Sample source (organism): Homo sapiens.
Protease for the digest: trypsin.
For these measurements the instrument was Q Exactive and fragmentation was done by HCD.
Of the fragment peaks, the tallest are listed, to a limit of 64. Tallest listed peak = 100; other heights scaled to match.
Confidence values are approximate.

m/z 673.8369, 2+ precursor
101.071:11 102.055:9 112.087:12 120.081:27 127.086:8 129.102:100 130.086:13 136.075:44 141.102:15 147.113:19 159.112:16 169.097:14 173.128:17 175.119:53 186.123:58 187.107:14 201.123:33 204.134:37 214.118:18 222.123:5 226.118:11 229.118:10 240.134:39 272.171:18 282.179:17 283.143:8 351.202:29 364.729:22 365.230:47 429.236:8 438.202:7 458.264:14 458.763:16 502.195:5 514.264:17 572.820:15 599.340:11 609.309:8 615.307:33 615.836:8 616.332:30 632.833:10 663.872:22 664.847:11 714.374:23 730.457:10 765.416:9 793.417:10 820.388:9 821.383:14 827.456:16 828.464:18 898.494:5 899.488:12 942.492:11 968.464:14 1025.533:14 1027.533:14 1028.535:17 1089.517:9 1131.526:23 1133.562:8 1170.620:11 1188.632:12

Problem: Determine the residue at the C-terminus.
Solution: That is lysine (K).

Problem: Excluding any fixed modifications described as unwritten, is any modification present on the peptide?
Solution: Yes (oxidation on M3).

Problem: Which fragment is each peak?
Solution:
147.113 y1
204.134 y2
351.202 y3
514.264 y4
615.307 y5
714.374 y6
827.456 y7
942.492 y8
1089.517 y9
609.309 y10^2+
129.102 y1-H2O
130.086 y1-NH3
186.123 y2-H2O
187.107 y2-NH3
240.134 b2-H2O
502.195 b4-H2O
102.055 a1
120.081 imm(F)
136.075 imm(Y)

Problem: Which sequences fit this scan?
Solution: EKM(ox)DLVTYFGK
Confidence in the match: secure

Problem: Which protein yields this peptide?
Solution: 2',3'-cyclic-nucleotide 3'-phosphodiesterase (CNP, P09543), residues 234 to 244.